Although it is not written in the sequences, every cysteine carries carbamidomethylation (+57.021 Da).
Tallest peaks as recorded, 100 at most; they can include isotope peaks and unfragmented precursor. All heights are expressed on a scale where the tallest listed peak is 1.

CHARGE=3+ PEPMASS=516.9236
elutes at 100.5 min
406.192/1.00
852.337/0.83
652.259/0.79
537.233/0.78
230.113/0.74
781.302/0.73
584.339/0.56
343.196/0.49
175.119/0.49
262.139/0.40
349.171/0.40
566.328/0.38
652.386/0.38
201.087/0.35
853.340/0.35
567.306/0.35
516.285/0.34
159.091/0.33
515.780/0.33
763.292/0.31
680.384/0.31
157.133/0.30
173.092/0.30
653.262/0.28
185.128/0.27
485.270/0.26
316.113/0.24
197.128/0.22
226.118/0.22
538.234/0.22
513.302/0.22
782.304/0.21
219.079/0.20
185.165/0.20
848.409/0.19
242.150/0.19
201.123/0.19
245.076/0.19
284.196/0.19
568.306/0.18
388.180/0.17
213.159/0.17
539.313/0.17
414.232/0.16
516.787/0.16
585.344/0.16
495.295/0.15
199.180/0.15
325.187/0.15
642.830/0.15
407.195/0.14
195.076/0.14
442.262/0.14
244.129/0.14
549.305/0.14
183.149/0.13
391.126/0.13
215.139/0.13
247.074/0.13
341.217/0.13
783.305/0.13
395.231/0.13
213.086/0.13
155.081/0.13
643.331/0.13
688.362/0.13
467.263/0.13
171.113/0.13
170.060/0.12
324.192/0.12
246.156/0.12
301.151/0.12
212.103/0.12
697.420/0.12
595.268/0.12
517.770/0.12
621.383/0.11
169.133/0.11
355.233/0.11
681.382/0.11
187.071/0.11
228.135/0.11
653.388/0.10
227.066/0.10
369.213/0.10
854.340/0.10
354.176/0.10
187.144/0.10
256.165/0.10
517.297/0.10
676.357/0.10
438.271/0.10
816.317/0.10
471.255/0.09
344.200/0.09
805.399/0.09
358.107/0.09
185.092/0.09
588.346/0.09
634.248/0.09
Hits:
#1 TQLVAALAEDMGSDK (99%)
Molecular formula: C64H109N17O25S
Monoisotopic mass: 1547.7501 Da
Matched intensity: 63%
Backbone bonds with an ion: 12 of 14
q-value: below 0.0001
Protein match: DNA-binding protein HU (hup, Q5LM20)
Residues: 4-18
Measured neutral mass: 1547.749 Da
Residues the ladder does not order: T1-Q2, D14-K15
Annotation: 262.139 y2+ | 349.171 y3+ | 406.192 y4+ | 537.233 y5+ | 652.259 y6+ | 781.302 y7+ | 852.337 y8+ | 230.113 b2+ | 343.196 b3+ | 442.262 b4+ | 513.302 b5+ | 584.339 b6+ | 697.420 b7+ | 244.129 y2-H2O+ | 388.180 y4-H2O+ | 634.248 y6-H2O+ | 763.292 y7-H2O+ | 595.268 y12-NH3++ | 212.103 b2-H2O+ | 213.086 b2-NH3+ | 325.187 b3-H2O+ | 495.295 b5-H2O+ | 566.328 b6-H2O+ | 157.133 AL-CO internal | 171.113 VA internal | 173.092 AE-CO internal | 185.128 AL internal | 185.165 LV-CO internal | 201.087 AE internal | 213.159 LV internal | 219.079 DM-CO internal | 227.066 ED-H2O internal | 242.150 QL internal | 245.076 ED internal | 247.074 DM internal | 256.165 AAL internal | 284.196 LVA internal | 316.113 AED internal | 341.217 QLV internal | 355.233 LVAA internal | 391.126 DMGS internal | 344.200 b3+ 13C | 407.195 y4+ 13C | 538.234 y5+ 13C | 585.344 b6+ 13C | 653.262 y6+ 13C | 782.304 y7+ 13C | 783.305 y7+ 13C2 | 853.340 y8+ 13C | 854.340 y8+ 13C2

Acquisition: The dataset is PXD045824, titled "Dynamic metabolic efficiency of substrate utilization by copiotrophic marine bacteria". Species in the dataset: Alteromonas macleodii and Ruegeria pomeroyi DSS-3. The sample: strain: DSS-3; material: cells; medium: glucose + acetate. The protein sample was treated with trypsin for digestion. Mass spectrometer: Orbitrap Fusion.